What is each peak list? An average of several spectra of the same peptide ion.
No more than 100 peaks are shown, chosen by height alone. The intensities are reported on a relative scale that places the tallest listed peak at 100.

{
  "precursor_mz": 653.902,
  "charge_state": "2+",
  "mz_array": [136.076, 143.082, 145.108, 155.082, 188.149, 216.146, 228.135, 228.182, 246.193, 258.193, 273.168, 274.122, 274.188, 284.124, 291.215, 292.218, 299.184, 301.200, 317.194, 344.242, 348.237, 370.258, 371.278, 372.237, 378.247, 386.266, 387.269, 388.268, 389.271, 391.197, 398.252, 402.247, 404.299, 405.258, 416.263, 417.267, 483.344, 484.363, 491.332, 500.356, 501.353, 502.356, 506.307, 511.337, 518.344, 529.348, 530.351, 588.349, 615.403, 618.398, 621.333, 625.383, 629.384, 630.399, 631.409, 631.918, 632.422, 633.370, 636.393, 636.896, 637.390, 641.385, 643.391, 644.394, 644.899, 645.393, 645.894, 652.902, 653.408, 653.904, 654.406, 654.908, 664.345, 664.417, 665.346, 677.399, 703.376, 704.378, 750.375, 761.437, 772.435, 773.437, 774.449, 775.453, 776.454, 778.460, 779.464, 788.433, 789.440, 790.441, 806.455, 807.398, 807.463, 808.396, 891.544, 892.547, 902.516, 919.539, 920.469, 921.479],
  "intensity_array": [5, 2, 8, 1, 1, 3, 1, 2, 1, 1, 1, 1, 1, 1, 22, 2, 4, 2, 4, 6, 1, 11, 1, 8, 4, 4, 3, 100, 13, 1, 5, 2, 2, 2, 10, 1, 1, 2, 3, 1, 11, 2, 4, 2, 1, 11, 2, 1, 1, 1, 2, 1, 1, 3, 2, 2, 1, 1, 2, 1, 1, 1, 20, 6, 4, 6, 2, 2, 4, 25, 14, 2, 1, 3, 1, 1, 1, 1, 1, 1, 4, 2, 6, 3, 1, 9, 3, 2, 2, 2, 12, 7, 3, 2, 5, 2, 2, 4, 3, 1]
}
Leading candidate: (+144.10)-ATVLNYLPK(+144.10) (confidence 99%)
Modifications: an iTRAQ 4-plex tag on the N-terminus and an iTRAQ 4-plex tag on K9
Elemental formula: C56[13C]6H103N13[15N]2O15
Calculated mass: 1305.7900 Da
Intensity explained: 70%
Cleavages seen: 8 of 8
Fragment assignments: 291.215 [y1], 388.268 [y2], 501.353 [y3], 664.417 [y4], 778.460 [y5], 891.544 [y6], 216.146 [b1], 317.194 [b2], 416.263 [b3], 529.348 [b4], 643.391 [b5], 806.455 [b6], 919.539 [b7], 274.188 [y1-NH3], 370.258 [y2-H2O], 483.344 [y3-H2O], 761.437 [y5-NH3], 299.184 [b2-H2O], 398.252 [b3-H2O], 511.337 [b4-H2O], 625.383 [b5-H2O], 902.516 [b7-NH3], 188.149 [a1], 615.403 [a5], 653.904 [parent++], 228.135 [internal LN], 391.197 [internal LNY], 136.076 [imm(Y)], 145.108 [tag ion], 292.218 [y1 iso1], 389.271 [y2 iso1], 417.267 [b3 iso1], 502.356 [y3 iso1], 530.351 [b4 iso1], 644.394 [b5 iso1], 654.406 [parent++ iso1], 654.908 [parent++ iso2], 779.464 [y5 iso1], 807.463 [b6 iso1], 892.547 [y6 iso1]

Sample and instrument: This one is from Plasmodium falciparum. Fragmentation: HCD.